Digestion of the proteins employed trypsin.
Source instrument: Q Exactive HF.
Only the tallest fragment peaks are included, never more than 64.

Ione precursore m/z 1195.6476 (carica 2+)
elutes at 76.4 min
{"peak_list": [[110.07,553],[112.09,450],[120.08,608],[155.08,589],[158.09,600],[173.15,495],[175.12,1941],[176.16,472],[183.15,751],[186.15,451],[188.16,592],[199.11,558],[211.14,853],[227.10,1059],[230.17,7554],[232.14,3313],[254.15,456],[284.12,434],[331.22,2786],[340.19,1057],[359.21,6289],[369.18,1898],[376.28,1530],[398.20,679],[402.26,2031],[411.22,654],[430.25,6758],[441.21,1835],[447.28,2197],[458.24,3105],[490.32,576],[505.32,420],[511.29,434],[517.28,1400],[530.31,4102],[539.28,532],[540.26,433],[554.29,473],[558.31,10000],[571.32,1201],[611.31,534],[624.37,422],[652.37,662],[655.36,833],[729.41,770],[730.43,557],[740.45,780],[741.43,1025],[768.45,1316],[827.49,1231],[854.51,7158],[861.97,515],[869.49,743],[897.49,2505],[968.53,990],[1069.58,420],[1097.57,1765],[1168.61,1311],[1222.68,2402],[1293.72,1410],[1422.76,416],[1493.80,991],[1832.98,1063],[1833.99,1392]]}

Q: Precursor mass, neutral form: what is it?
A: Mass (neutral) 2389.281 Da, computed as (m/z − 1.00728) × 2.

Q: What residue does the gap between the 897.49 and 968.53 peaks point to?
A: A residue mass of 71.04, that of alanine (A), matches the observed gap of 71.04.

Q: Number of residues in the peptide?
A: 21 residues in total.

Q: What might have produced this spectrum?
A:
#1 [TMT6plex]-EAQPLEAEAPGVDLGILPEGR, probability 0.99

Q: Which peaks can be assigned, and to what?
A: 112.09 Imm-R-NH3; 155.08 PG internal; 158.09 y(1)-NH3; 175.12 y(1); 183.15 PL-CO internal; 199.11 PE-CO internal; 211.14 PL internal; 227.10 PE internal; 230.17 cleaved tag; 232.14 y(2); 254.15 PGV internal; 284.12 PEG internal; 331.22 a(1); 340.19 PLE internal; 359.21 b(1); 369.18 AEAP internal; 402.26 a(2); 411.22 PLEA internal; 430.25 b(2); 441.21 y(4)-NH3; 458.24 y(4); 530.31 a(3); 539.28 PGVDLG internal; 554.29 y(5)-NH3; 558.31 b(3); 571.32 y(5); 611.31 PLEAEA internal; 655.36 b(4); 740.45 a(5); 741.43 y(7); 768.45 b(5); 854.51 y(8); 869.49 a(6); 897.49 b(6); 968.53 b(7); 1097.57 b(8); 1168.61 b(9); 1222.68 y(12); 1293.72 y(13); 1422.76 y(14); 1493.80 y(15); 1832.98 y(18); 1833.99 y(18) iso1

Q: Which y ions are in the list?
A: y1, y2, y4, y5, y7, y8, y12, y13, y14, y15 and y18.